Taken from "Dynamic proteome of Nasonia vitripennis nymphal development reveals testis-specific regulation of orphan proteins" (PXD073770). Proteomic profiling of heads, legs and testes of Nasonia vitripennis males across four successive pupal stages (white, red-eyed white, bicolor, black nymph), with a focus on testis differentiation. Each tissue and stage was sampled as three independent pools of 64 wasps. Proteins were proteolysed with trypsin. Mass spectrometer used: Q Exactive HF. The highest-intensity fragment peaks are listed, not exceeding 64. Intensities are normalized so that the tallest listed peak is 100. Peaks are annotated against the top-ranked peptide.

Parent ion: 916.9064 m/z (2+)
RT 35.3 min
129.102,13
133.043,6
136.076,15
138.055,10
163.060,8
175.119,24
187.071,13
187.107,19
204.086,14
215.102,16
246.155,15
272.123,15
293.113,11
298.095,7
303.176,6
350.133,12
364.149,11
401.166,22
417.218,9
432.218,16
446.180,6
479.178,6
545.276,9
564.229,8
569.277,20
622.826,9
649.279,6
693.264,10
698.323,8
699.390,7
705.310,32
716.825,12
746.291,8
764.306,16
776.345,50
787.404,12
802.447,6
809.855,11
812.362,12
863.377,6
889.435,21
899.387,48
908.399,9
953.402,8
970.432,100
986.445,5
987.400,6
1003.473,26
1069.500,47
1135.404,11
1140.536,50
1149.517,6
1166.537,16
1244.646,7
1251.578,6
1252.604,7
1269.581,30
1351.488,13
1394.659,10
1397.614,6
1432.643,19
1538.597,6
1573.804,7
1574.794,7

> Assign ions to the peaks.
136.076: imm Y
175.119: y1
187.071: int GE
187.107: a2
215.102: b2
246.155: y2
272.123: b3
293.113: int EY
350.133: int GEY
364.149: int YEA
401.166: b4
432.218: y4
479.178: int GEYE
564.229: b5
569.277: y5
698.323: y6
716.825: y13++
746.291: b7-H2O
764.306: b7
809.855: y15++
812.362: y7
863.377: b8
899.387: y8
908.399: precursor-NH3++
953.402: y9-NH3
970.432: y9
1069.500: y10
1140.536: y11
1251.578: y12-H2O
1269.581: y12
1432.643: y13

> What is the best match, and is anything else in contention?
#1 DVGEYEAVASNEHGEAR (confidence 0.99)

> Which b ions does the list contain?
b2, b3, b4, b5, b7 and b8.

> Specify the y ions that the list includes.
y1, y2, y4, y5, y6, y7, y8, y9, y10, y11, y12, y13 and y15.